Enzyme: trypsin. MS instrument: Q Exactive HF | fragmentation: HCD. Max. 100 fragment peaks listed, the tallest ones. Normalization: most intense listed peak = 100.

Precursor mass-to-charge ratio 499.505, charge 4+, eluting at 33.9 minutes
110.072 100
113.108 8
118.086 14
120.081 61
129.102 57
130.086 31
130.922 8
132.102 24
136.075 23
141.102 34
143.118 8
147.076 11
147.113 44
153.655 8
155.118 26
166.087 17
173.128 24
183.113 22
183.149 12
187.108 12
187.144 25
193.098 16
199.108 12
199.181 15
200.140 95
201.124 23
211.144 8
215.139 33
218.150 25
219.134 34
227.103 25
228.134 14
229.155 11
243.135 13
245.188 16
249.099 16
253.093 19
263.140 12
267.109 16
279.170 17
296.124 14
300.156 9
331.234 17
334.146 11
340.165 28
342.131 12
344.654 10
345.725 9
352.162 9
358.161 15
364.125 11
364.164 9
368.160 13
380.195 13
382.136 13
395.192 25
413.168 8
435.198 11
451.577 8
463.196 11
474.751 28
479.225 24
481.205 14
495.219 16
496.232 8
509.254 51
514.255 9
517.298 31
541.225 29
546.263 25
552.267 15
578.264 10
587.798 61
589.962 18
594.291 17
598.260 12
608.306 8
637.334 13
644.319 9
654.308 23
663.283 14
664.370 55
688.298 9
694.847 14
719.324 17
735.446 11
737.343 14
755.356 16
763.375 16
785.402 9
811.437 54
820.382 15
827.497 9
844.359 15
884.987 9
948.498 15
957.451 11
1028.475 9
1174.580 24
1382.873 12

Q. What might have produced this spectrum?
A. NIIEHDVPEHFFGELAK
Match probability: 99%

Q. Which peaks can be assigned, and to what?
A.
imm. H 110.072
imm. F 120.081
y1-18 129.102
y1-17 130.086
y1 147.113
PE-28 internal 199.108
a2 200.140
y2-17 201.124
IE-28 internal 215.139
y2 218.150
PE internal 227.103
b2 228.134
IE internal 243.135
EH-18 internal 249.099
HD internal 253.093
EH internal 267.109
GEL internal 300.156
y3 331.234
HDV internal 352.162
EHD-18 internal 364.125
PEH internal 364.164
IEH internal 380.195
EHD internal 382.136
y8^2+ 474.751
EHDV internal 481.205
IEHD internal 495.219
y13^3+ 509.254
y5 517.298
y14^3+ 552.267
y10^2+ 587.798
y15^3+ 589.962
y11^2+ 637.334
y6 664.370
y12^2+ 694.847
y13^2+ 763.375
y7 811.437
y8 948.498
y10 1174.580

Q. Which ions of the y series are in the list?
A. y1, y2, y3, y5, y6, y7, y8, y10, y11, y12, y13, y14 and y15.

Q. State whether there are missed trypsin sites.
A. Zero missed sites.